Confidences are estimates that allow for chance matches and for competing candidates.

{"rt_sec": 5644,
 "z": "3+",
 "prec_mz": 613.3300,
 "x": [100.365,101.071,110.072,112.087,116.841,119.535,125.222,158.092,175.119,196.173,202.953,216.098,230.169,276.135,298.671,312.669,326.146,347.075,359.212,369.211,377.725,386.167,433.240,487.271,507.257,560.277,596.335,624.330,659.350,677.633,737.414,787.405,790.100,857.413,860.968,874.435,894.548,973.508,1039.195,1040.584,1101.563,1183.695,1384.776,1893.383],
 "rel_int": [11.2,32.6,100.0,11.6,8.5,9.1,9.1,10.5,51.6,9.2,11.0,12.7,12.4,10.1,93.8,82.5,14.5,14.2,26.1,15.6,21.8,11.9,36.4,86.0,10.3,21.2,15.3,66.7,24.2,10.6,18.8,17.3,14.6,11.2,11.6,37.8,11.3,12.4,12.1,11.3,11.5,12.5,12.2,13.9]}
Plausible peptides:
#1 [+229.1629]-EQHLQVSQVQAGER (99%)
Chemical formula: C74[13C]4H129N24[15N]O26
Monoisotopic mass: 1836.9645 Da
Error: +2.0 ppm
Matched intensity: 69%
Backbone bonds with an ion: 10 of 13
From protein: Xin actin binding repeat containing 1 (XIRP1, G1U037)
Residues whose order the peaks leave open: Q10-E13
Fragment ions: imm. Q at 101.071, imm. H at 110.072, imm. R-NH3 at 112.087, y1-NH3 at 158.092, y1 at 175.119, internal SQ at 216.098, tag ion at 230.169, b3^2 at 312.669, b1 at 359.212, b4^2 at 369.211, internal QAGE at 386.167, b5^2 at 433.240, b2 at 487.271, y5 at 560.277, a3 at 596.335, b3 at 624.330, y6 at 659.350, b4 at 737.414, y7 at 787.405, y8-NH3 at 857.413, y8 at 874.435, y9 at 973.508, y10 at 1101.563

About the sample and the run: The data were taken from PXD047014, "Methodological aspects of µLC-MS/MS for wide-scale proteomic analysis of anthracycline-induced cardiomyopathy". The biological material was derived from Oryctolagus cuniculus. LV myocardium lysed in SDC/urea, TCEP/MMTS, acetone precipitation, Lys-C/trypsin digestion, TMT 10-plex labelling and pooling, high-pH reversed-phase fractionation, microflow (HALO C18, 1 mm) or nanoflow LC on Q Exactive Plus, positive mode MS2. Enzymatic digestion was performed using trypsin. The technique used to fragment the peptides was HCD.